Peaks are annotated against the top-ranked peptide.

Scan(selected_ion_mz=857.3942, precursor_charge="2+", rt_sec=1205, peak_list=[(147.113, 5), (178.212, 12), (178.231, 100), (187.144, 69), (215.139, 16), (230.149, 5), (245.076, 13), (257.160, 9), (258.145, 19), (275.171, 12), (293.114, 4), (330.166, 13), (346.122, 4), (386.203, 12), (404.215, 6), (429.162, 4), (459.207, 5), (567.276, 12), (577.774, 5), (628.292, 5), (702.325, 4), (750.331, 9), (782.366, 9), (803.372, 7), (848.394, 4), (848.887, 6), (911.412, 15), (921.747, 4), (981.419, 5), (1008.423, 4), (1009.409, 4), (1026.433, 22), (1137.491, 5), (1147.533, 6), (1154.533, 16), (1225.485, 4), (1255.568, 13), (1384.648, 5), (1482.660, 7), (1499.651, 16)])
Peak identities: 147.113: y1, 187.144: a2, 215.139: b2, 230.149: internal-TK, 245.076: internal-DE, 257.160: y2-H2O, 258.145: y2-NH3, 275.171: y2, 293.114: internal-YE, 330.166: b3, 346.122: internal-DET, 386.203: y3-H2O, 404.215: y3, 459.207: b4, 567.276: y4, 577.774: y9++, 628.292: y10++, 750.331: y12++, 782.366: y6, 803.372: b7, 848.394: parent-H2O++, 848.887: parent-NH3++, 911.412: y7, 1008.423: y8-H2O, 1009.409: y8-NH3, 1026.433: y8, 1137.491: y9-NH3, 1154.533: y9, 1255.568: y10, 1499.651: y12
Top candidate: TIDETKDESQYEQK (confidence 99%)
Formula: C71H112N18O31 | Calculated monoisotopic mass: 1712.7741 Da | Precursor error: -0.1 ppm | Neutral mass: 1712.774 Da | Residues whose order the peaks leave open: T1-I2, S9-Q10

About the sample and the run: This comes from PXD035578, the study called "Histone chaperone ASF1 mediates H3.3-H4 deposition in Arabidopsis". Organism(s): Arabidopsis thaliana. Digestion was done with trypsin. Note that fragmentation was by HCD.